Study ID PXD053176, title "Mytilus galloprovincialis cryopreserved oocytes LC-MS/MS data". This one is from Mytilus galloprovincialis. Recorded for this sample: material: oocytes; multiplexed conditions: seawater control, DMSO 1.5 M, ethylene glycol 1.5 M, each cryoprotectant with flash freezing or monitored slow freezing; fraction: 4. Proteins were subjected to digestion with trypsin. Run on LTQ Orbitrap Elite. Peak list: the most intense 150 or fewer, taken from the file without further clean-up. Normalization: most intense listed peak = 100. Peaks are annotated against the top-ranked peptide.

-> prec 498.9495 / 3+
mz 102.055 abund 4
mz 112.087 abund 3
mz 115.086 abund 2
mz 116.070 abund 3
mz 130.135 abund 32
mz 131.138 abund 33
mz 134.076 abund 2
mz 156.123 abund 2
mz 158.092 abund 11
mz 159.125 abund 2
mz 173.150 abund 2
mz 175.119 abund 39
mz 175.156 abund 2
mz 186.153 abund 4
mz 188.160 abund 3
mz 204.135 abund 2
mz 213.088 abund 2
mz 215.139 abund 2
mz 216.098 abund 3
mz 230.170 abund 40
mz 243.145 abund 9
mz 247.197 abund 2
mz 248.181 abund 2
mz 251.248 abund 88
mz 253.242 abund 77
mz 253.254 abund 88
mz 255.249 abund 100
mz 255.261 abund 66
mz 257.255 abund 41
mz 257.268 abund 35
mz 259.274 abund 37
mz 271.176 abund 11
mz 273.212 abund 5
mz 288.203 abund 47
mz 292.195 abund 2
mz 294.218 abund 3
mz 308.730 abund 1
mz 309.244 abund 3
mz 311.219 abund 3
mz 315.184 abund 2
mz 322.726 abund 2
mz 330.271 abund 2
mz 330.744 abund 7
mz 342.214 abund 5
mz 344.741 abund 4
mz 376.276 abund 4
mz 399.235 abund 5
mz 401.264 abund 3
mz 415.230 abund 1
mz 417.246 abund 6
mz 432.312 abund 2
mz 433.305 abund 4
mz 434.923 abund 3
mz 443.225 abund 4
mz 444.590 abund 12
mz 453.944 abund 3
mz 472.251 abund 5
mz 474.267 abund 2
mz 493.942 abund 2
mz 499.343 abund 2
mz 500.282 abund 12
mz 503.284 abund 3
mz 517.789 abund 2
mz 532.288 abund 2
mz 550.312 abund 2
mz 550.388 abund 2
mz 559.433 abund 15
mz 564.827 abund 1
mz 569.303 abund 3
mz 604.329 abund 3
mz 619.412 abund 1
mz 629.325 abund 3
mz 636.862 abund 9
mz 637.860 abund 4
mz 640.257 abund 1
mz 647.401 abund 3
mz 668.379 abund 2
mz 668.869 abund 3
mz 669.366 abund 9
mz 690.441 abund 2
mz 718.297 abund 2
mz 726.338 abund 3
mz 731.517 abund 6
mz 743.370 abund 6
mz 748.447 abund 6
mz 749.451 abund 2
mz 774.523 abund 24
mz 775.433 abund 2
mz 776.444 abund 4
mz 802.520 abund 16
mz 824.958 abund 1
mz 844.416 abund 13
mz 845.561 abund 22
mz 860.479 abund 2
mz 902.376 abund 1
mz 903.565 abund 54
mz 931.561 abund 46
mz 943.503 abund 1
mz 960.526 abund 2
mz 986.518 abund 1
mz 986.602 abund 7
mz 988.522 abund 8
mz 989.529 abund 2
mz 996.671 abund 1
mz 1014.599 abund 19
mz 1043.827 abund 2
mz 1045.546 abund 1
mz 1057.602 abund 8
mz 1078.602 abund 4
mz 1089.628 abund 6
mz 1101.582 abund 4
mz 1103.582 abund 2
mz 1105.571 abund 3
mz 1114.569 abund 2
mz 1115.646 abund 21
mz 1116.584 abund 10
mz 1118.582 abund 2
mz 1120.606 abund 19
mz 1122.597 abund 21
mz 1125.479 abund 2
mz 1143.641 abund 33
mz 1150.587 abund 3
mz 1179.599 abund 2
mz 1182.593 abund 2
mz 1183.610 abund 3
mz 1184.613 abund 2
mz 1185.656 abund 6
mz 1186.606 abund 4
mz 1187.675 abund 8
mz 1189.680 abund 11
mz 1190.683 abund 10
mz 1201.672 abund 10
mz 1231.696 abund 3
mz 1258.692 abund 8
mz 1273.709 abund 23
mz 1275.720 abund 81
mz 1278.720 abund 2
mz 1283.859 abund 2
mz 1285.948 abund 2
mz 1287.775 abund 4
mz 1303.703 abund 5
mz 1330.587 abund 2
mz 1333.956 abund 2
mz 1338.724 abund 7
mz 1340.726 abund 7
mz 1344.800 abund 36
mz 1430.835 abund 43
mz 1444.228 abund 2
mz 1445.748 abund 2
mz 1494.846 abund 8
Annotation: 175.119 (y1 +R); 288.203 (y2 +I); 417.246 (y3 +E); 294.218 (b1^2+ +[TMT6plex]-K[TMT6plex]); 344.741 (b2^2+ +T); 802.520 (b3 +N); 931.561 (b4 +E); 1078.602 (b5 +M[Oxidation]); 604.329 (b6^2+ +E); 158.092 (y1-NH3); 271.176 (y2-NH3); 399.235 (y3-H2O); 500.282 (y4-CH4SO); 629.325 (y5-CH4SO); 743.370 (y6-CH4SO); 844.416 (y7-CH4SO); 1014.599 (b5-CH4SO); 1143.641 (b6-CH4SO); 1303.703 (b7-NH3); 559.433 (a1); 774.523 (a3); 903.565 (a4); 1494.846 (p); 102.055 (imm(E)); 112.087 (imm(R-NH3)); 230.170 (whole tag); 130.135 (reporter ion); 131.138 (reporter ion)
Suggested sequence: [TMT6plex]-K[TMT6plex]TNEM[Oxidation]EIR
Estimated probability: 99%
Also possible: none
Molecular formula: C57[13C]8H113N15[15N]2O20S | Precursor error: -0.7 ppm | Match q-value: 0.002 | Taxon: Mytilus galloprovincialis